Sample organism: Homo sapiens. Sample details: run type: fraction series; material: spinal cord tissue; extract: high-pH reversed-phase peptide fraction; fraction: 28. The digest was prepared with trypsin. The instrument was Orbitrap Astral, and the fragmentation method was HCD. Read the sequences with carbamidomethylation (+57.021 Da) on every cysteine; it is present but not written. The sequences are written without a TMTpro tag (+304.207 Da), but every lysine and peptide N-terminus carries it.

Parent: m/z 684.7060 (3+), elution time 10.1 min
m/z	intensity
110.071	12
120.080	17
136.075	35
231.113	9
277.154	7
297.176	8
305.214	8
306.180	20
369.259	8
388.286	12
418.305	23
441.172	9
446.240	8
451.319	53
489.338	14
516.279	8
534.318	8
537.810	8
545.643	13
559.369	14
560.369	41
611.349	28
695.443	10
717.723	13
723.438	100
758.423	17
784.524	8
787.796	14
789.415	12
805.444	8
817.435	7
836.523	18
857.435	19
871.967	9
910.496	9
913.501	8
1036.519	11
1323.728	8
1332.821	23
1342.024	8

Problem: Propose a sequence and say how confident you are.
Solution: IAAYLQSDQFCK - very strong

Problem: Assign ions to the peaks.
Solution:
mz,ion
120.080,F immonium
136.075,Y immonium
277.154,internal-YL
305.214,cleaved tag
306.180,y_2^2
418.305,b_1
451.319,y_1
489.338,b_2
560.369,b_3
611.349,y_2
695.443,a_4
723.438,b_4
758.423,y_3
836.523,b_5

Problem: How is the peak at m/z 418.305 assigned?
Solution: The ion b_1 gives the peak at m/z 418.305; it corresponds to the first residue (I), charge 1+.